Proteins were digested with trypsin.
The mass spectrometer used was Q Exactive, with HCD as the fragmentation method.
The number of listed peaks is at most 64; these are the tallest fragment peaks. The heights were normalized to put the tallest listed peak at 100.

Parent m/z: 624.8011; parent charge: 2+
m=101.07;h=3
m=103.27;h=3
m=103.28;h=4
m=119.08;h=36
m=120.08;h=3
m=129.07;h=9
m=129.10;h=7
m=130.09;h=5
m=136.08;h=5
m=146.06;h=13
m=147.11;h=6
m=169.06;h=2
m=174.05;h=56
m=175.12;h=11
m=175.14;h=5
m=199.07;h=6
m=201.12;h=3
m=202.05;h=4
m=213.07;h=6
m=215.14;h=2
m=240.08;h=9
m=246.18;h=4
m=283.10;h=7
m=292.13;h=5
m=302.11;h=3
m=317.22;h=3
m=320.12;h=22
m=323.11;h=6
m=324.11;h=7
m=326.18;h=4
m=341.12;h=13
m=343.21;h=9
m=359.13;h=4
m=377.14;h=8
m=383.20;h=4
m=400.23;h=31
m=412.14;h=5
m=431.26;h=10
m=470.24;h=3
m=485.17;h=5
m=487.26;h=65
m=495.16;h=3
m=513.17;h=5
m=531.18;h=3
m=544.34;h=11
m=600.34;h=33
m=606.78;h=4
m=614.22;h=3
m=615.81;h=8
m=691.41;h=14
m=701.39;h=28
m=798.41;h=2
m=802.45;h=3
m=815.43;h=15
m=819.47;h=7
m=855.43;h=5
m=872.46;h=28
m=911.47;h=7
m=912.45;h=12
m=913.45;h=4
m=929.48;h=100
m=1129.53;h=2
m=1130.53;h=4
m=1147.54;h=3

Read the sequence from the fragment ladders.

The precursor, m/z 624.8011 with charge state 2+, has neutral mass 1247.588 Da.

y ladder, read from the C-terminal end, beginning with water plus a proton (19.018):
y1 175.12: +156.10 = R
y3 343.21: +168.09 = a gap that fits A + P (order open)
y4 400.23: +57.02 = G
y5 487.26: +87.03 = S
y6 600.34: +113.08 = L/I
y7 701.39: +101.05 = T
y8 815.43: +114.04 = N
y9 872.46: +57.03 = G
y10 929.48: +57.02 = G
y ion 1147.54: +218.06 = a gap that fits A + M(+15.99), or M + S (order open)
Gap between the last y ion and the whole peptide (MH+): 101.05 = T

The b series is read from the N-terminus and starts from a proton (1.007):
b ion 320.12: +319.11 = an open gap
b ion 377.14: +57.02 = G

So far the sequence reads T<gap 218.06>GGNTLSG<gap 168.09>R, with masses in place of the unread parts. L = Leu or Ile.

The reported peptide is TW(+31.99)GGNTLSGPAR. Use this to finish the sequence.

218.06 Da is W(+31.99), whose residues add up to 218.069.
168.09 Da is PA, whose residues add up to 168.090.
Whole peptide: calculated 1247.589 Da, measured 1247.588.

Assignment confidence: 0.90
Ions assigned:
175.12: y1
201.12: int LS
215.14: int TL
292.13: a2
302.11: b2-H2O
320.12: b2
326.18: y3-NH3
343.21: y3
359.13: b3-H2O
377.14: b3
383.20: y4-NH3
400.23: y4
470.24: y5-NH3
487.26: y5
531.18: b5-NH3
600.34: y6
701.39: y7
798.41: y8-NH3
815.43: y8
855.43: y9-NH3
872.46: y9
911.47: y10-H2O
912.45: y10-NH3
929.48: y10
1129.53: y11-H2O
1130.53: y11-NH3
1147.54: y11